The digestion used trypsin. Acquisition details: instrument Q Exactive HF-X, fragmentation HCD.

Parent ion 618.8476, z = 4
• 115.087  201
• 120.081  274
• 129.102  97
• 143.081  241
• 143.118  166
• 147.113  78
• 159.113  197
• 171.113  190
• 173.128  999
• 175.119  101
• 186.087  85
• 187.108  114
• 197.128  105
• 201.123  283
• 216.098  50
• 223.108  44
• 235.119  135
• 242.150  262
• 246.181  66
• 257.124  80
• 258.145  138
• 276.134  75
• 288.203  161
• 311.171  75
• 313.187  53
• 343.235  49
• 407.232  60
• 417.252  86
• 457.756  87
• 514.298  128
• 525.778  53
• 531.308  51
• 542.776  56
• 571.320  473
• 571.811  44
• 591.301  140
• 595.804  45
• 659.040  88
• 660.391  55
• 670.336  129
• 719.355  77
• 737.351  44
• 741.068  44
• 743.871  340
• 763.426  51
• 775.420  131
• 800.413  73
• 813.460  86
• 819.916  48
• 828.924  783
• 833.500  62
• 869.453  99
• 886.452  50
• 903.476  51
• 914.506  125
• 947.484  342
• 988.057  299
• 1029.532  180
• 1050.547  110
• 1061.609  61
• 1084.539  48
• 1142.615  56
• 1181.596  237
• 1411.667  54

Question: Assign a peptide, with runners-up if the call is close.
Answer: AAVAANPGGRPLAIALDTK[GG]GPEIR
Confidence: firm

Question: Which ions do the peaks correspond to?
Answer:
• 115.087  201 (a(2))
• 120.081  274 (none)
• 129.102  97 (none)
• 143.081  241 (b(2))
• 143.118  166 (none)
• 147.113  78 (none)
• 159.113  197 (none)
• 171.113  190 (none)
• 173.128  999 (none)
• 175.119  101 (y(1))
• 186.087  85 (none)
• 187.108  114 (none)
• 197.128  105 (none)
• 201.123  283 (none)
• 216.098  50 (none)
• 223.108  44 (none)
• 235.119  135 (none)
• 242.150  262 (b(3))
• 246.181  66 (none)
• 257.124  80 (internal AAN)
• 258.145  138 (none)
• 276.134  75 (none)
• 288.203  161 (y(2))
• 311.171  75 (none)
• 313.187  53 (b(4))
• 343.235  49 (none)
• 407.232  60 (y(6)++)
• 417.252  86 (none)
• 457.756  87 (y(7)++)
• 514.298  128 (y(4))
• 525.778  53 (none)
• 531.308  51 (none)
• 542.776  56 (none)
• 571.320  473 (y(5))
• 571.811  44 (y(9)++)
• 591.301  140 (none)
• 595.804  45 (none)
• 659.040  88 (y(18)+++)
• 660.391  55 (none)
• 670.336  129 (none)
• 719.355  77 (none)
• 737.351  44 (none)
• 741.068  44 (none)
• 743.871  340 (none)
• 763.426  51 (none)
• 775.420  131 (none)
• 800.413  73 (none)
• 813.460  86 (y(6))
• 819.916  48 (none)
• 828.924  783 (none)
• 833.500  62 (none)
• 869.453  99 (none)
• 886.452  50 (none)
• 903.476  51 (none)
• 914.506  125 (y(7))
• 947.484  342 (none)
• 988.057  299 (y(18)++)
• 1029.532  180 (y(8))
• 1050.547  110 (none)
• 1061.609  61 (none)
• 1084.539  48 (none)
• 1142.615  56 (y(9))
• 1181.596  237 (none)
• 1411.667  54 (none)
Further peaks fit a co-eluting peptide: TVGLFSAPHPITC[Carbamidomethyl]TEVK, charge 3, m/z 619.66; its peaks: y(1) 147.11, b(2) 201.12, y(2) 246.18, b(3) 258.15, y(6) 737.35, y(8) 947.48, y(9) 1084.54, y(10) 1181.60